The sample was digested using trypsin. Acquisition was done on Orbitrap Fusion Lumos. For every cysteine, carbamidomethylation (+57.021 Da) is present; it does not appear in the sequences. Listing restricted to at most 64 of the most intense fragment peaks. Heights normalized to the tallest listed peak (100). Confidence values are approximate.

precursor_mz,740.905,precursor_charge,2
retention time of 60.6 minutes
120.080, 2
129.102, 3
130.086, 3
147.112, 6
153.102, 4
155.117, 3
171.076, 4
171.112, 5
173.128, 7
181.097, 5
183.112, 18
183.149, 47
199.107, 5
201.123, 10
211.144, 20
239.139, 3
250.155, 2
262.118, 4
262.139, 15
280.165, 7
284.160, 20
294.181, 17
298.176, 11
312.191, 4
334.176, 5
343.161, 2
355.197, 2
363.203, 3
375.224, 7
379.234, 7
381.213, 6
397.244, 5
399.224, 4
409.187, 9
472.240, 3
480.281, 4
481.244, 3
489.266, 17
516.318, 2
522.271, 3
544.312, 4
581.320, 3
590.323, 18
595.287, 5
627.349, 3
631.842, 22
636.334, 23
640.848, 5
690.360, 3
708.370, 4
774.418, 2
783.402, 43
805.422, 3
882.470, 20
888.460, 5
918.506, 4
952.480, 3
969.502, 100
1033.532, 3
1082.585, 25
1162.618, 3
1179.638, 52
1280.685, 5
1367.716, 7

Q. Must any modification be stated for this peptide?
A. No, none.

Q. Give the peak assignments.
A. y1 at 147.112, y2 at 262.139, y3 at 375.224, y4 at 489.266, y5 at 636.334, y6 at 783.402, y7 at 882.470, y8 at 969.502, y9 at 1082.585, y10 at 1179.638, y10^2+ at 590.323, y11 at 1280.685, y11^2+ at 640.848, y12 at 1367.716, b2 at 201.123, b4 at 399.224, y1-18 at 129.102, y1-17 at 130.086, y4-17 at 472.240, y8-17 at 952.480, y10-17 at 1162.618, y11-18^2+ at 631.842, b2-18 at 183.112, b3-18 at 284.160, b4-18 at 381.213, a2 at 173.128, int TP-28 at 171.112, int TP-18 at 181.097, int PI-28 at 183.149, int TP at 199.107, int PI at 211.144, int FN at 262.118, int PIS-18 at 280.165, int TPI-18 at 294.181, int PIS at 298.176, int TPI at 312.191, int SVF at 334.176, int NID at 343.161, int PISV at 397.244, int FFN at 409.187, int SVFF at 481.244, int FFNI at 522.271, int PISVF at 544.312, imm. F at 120.080

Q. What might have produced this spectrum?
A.
1. ISTPISVFFNIDK | 99%

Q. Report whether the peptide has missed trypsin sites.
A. None were missed.